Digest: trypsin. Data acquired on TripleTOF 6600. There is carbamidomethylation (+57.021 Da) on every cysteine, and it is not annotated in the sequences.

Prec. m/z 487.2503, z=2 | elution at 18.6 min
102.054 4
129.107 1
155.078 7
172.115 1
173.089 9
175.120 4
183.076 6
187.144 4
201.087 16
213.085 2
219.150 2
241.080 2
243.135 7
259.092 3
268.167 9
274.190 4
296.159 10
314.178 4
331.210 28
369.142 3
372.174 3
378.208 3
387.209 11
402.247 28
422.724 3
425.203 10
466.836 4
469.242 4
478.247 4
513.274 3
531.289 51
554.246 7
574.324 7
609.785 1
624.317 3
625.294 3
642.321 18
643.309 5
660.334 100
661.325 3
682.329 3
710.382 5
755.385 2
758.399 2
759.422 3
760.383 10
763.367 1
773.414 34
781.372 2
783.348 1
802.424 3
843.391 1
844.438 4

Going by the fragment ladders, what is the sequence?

The neutral mass calculated from the precursor m/z 487.2503 and charge 2+ is 972.486 Da.

Reading the y ions from the C-terminus, with water plus a proton (19.018) as the start:
y1 175.120: +156.102 = R
y2 274.190: +99.070 = V
y3 331.210: +57.020 = G
y4 402.247: +71.037 = A
y5 531.289: +129.042 = E
y6 660.334: +129.045 = E
y7 773.414: +113.080 = L/I
y8 844.438: +71.024 = A
End of the y ladder to MH+: 129.06 = E

The spectrum is assigned to EAIEEAGVR, calculated mass 972.488 Da. Note that the steps do not separate L from I.

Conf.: high, 99%
Peaks accounted for: a1 (102.054), a2 (173.089), y1 (175.120), b2-H2O (183.076), b2 (201.087), internal IE (243.135), internal EE (259.092), y2 (274.190), b3-H2O (296.159), y3-NH3 (314.178), y3 (331.210), internal IEE (372.174), y7-H2O 2+ (378.208), y7 2+ (387.209), y4 (402.247), y8 2+ (422.724), b4-H2O (425.203), parent-H2O 2+ (478.247), y5-H2O (513.274), y5 (531.289), b5-H2O (554.246), b6-H2O (625.294), y6-H2O (642.321), y6-NH3 (643.309), y6 (660.334), y7 (773.414), b8-H2O (781.372), y8 (844.438)